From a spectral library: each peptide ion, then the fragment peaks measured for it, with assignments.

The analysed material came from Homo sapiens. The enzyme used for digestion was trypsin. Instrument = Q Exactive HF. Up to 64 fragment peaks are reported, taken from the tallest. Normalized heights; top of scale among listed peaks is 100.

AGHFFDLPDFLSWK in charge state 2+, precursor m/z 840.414
110.072 / 100 = Imm-H, 120.081 / 32 = Imm-F, 128.107 / 29, 129.103 / 25 = y1-H2O, 130.086 / 11 = y1-NH3,
136.075 / 6, 147.113 / 21 = y1, 159.092 / 27 = Imm-W, 171.113 / 7, 175.119 / 25,
186.087 / 6, 195.088 / 7, 201.122 / 8, 213.086 / 11, 213.159 / 9,
241.155 / 87, 242.155 / 8, 243.134 / 56, 248.114 / 25 = b3-H2O, 252.135 / 7,
257.138 / 8, 260.831 / 7, 266.125 / 72 = b3, 281.450 / 5, 285.134 / 11,
292.276 / 6, 326.243 / 7, 333.191 / 8 = y2, 342.203 / 6, 354.239 / 99,
385.198 / 11 = a4, 413.192 / 12 = b4, 420.224 / 34 = y3, 450.242 / 11, 456.208 / 7,
462.265 / 13, 473.234 / 9, 483.280 / 79, 582.348 / 29, 599.324 / 12,
648.332 / 60, 675.287 / 10 = b6, 720.386 / 24, 761.421 / 41, 788.380 / 7 = b7,
789.371 / 8, 892.452 / 23 = y7, 898.469 / 44, 899.478 / 45, 1001.449 / 6,
1010.508 / 8, 1026.525 / 37, 1081.536 / 7, 1097.560 / 35, 1098.570 / 77,
1149.663 / 9, 1150.647 / 26, 1196.629 / 13, 1197.659 / 41, 1325.692 / 10,
1326.675 / 37
P(correct): 99%

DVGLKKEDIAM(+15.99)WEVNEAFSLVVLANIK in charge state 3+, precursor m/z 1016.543
102.055 / 6 = Imm-E, 120.081 / 5 = Imm-F, 129.103 / 6 = y1-H2O, 147.113 / 7 = y1, 159.091 / 16 = Imm-W,
172.060 / 23, 187.108 / 29 = a2, 215.103 / 9 = b2, 241.082 / 5, 244.093 / 6,
259.091 / 47, 272.123 / 21 = b3, 301.102 / 28, 306.025 / 21, 315.130 / 9 = internal NEA,
357.213 / 6 = y3-NH3, 374.238 / 7 = y3, 430.145 / 100, 445.276 / 20 = y4, 459.137 / 24,
461.137 / 5, 463.157 / 7, 525.221 / 5, 543.230 / 74, 558.360 / 22 = y5,
562.815 / 5, 576.821 / 7, 596.253 / 5, 614.266 / 98, 647.207 / 6,
649.200 / 6, 657.432 / 16 = y6, 669.843 / 5, 685.300 / 56, 687.302 / 8,
687.854 / 5, 756.499 / 10 = y7, 766.382 / 15 = b13²⁺, 792.253 / 6, 798.387 / 9,
799.387 / 10, 869.581 / 8 = y8, 885.447 / 7, 906.281 / 7, 907.293 / 17,
956.601 / 19 = y9, 998.550 / 6 = b9, 1021.320 / 10, 1022.316 / 25, 1069.576 / 7 = b10,
1103.674 / 19 = y10, 1133.398 / 8, 1134.406 / 22, 1135.407 / 43, 1174.712 / 18 = y11,
1232.473 / 5, 1233.464 / 27, 1234.477 / 35, 1303.754 / 7 = y12, 1347.551 / 19,
1417.810 / 6 = y13, 1418.568 / 7, 1489.638 / 18, 2337.366 / 8
P(correct): 99%